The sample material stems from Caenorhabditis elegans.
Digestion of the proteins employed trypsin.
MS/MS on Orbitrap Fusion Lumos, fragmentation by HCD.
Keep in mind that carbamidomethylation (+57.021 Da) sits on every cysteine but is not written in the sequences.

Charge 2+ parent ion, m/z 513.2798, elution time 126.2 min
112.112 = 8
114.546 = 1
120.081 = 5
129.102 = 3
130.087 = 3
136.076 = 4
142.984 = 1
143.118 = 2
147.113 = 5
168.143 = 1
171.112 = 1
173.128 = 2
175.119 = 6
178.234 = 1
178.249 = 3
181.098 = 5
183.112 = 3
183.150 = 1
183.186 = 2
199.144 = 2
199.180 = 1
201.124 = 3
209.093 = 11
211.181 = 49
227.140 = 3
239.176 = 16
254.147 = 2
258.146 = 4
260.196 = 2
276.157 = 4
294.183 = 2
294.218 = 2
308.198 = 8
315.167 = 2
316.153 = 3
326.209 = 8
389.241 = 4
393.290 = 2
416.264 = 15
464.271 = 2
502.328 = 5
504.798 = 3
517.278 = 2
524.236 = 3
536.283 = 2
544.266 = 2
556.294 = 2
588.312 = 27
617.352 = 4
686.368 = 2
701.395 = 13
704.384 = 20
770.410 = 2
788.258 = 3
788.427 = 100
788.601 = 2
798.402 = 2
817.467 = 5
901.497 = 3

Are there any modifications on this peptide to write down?
Yes. What should be reported: cyclisation to pyroglutamate on the N-terminus.

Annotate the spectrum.
y1 = 147.113; y2 = 276.157; y3 = 389.241; y4 = 502.328; y5 = 617.352; y6 = 704.384; y7 = 817.467; b2 = 209.093; b5 = 524.236; y1-H2O = 129.102; y1-NH3 = 130.087; y2-H2O = 258.146; y6-H2O = 686.368; a2 = 181.098; a3 = 294.183

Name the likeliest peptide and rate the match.
(-17.03)-QPISDLLEK, probability 99%